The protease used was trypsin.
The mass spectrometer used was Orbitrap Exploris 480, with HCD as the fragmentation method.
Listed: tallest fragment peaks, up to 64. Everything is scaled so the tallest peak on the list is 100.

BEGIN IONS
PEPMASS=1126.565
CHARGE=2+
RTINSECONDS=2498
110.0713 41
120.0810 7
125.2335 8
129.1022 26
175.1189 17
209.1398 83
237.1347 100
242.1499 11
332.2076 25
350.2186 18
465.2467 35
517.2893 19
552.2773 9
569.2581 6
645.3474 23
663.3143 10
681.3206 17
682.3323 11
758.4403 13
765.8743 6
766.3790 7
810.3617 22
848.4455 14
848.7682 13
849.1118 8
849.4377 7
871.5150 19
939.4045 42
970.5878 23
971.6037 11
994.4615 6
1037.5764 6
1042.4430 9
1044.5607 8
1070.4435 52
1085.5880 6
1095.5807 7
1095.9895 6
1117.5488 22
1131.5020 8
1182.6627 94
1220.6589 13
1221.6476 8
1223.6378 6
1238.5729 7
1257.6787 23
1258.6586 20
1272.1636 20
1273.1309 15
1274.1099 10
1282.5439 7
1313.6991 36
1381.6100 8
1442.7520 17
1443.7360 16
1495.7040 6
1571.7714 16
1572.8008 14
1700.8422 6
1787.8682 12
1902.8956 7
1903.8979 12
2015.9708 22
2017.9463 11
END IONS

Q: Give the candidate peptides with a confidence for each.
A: HVLDSEEEMPDVLIQGWVR
Certainty: strong, 90%

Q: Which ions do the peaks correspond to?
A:
mz,ion
110.07,imm. H
175.12,y1+
209.14,a2+
237.13,b2+
242.15,IQ internal
332.21,b3-H2O+
350.22,b3+
465.25,b4+
517.29,y4+
552.28,b5+
645.35,y5+
663.31,b6-H2O+
681.32,b6+
758.44,y6+
810.36,b7+
871.52,y7+
939.40,b8+
970.59,y8+
1070.44,b9+
1117.55,parent-H2O++
1182.66,y10+
1313.70,y11+
1381.61,b12+
1442.75,y12+
1571.77,y13+
1700.84,y14+
1787.87,y15+
1902.90,y16+
1903.90,y16+ M+1
2015.97,y17+

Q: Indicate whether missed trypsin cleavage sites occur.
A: The peptide contains none.

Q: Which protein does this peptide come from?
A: Asparagine--tRNA ligase (asnS, B2UPZ1), residues 9 to 27.